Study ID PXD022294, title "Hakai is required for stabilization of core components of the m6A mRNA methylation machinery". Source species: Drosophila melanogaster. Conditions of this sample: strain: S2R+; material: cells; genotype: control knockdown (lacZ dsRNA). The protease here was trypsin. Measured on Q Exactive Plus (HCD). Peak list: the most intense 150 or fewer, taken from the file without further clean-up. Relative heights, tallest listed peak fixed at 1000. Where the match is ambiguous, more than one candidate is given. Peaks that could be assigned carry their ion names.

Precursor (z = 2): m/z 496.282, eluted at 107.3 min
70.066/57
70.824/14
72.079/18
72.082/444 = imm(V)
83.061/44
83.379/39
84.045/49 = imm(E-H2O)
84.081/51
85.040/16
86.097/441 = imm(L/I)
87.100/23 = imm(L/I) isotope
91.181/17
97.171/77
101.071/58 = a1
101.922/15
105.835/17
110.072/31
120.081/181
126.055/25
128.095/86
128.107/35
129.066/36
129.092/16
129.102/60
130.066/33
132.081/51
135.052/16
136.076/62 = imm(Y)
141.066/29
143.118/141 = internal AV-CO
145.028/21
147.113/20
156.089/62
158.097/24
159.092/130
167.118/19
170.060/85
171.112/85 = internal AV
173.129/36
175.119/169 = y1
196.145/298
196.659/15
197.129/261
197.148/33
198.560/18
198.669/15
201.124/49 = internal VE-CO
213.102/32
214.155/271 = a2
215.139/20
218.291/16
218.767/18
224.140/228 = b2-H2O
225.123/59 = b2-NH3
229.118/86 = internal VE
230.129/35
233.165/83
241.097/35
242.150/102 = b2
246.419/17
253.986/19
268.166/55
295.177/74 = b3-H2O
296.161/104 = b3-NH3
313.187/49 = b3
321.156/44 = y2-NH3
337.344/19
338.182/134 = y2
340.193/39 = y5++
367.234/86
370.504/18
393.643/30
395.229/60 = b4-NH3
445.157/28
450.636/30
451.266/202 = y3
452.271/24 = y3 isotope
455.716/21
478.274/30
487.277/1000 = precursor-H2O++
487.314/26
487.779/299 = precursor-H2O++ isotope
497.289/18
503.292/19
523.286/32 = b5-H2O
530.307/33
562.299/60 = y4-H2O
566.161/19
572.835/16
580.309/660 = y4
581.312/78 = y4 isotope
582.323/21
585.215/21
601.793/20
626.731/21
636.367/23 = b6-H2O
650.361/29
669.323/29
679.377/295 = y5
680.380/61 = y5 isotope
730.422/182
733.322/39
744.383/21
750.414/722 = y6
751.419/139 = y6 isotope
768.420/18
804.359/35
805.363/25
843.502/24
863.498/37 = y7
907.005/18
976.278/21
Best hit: QLAVEIYR
Assignment confidence: 0.99
Could also be: none found
Elemental formula: C45H74N12O13 | Explained intensity: 66% | Bonds covered: 7 of 7 | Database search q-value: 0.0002 | Residues the ladder does not order: none